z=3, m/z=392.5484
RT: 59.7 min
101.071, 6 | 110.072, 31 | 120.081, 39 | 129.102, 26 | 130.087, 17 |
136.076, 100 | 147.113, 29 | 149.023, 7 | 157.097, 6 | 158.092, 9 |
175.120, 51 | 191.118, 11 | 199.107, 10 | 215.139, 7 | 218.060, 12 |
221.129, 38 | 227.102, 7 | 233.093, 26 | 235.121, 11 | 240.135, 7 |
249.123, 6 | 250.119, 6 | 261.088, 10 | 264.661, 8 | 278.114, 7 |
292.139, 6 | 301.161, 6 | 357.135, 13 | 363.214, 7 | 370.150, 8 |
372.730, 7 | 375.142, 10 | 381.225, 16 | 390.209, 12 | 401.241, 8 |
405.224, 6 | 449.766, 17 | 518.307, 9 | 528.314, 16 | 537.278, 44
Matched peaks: 147.113 y1; 381.225 y3; 191.118 y3^2; 372.730 y6^2; 401.241 y7^2; 449.766 y8^2; 278.114 b2; 129.102 y1-H2O; 130.087 y1-NH3; 363.214 y3-H2O; 261.088 b2-NH3; 250.119 a2; 292.139 PGH internal; 405.224 PGHL internal; 518.307 PGHLL internal; 110.072 immonium H; 136.076 immonium Y
Proposed peptide: YNPGHLLPHK - 0.99
Modified residues: none
Chemical formula: C55H82N16O13
Monoisotopic mass: 1174.6247 Da
Backbone bonds with an ion: 5 of 9
Order not shown by the fragments: Y1-N2, H5-L7, P8-H9

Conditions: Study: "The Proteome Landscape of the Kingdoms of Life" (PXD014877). The sample: organism: Gallus gallus; fraction: high-pH fraction 7. Digestion protease: trypsin. Mass spectrometer: Q Exactive. Fragmentation method: HCD.